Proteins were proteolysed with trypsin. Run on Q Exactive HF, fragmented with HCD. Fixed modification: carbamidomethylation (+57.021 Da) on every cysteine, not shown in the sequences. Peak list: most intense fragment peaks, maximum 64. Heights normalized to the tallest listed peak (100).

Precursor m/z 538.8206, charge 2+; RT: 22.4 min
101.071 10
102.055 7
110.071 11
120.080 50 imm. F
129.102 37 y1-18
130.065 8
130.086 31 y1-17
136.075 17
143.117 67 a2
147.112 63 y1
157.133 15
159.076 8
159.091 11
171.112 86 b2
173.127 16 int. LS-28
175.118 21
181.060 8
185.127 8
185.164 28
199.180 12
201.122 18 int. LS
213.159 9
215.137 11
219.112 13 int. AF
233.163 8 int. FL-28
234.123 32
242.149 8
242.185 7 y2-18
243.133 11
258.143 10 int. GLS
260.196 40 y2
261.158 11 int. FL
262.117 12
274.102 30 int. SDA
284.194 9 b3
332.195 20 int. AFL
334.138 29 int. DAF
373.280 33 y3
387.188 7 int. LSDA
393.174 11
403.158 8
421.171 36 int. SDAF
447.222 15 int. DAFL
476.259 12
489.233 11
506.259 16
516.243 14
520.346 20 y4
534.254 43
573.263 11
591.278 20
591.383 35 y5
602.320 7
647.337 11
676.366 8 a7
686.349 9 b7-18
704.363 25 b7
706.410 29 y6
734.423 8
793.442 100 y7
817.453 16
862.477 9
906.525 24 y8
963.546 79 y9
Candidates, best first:
#1 LGLSDAFLIK	0.99
Modifications: none
Theoretical neutral mass: 1075.6277 Da
Share of listed intensity explained: 68%
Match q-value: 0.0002
Stretches of unproven order: none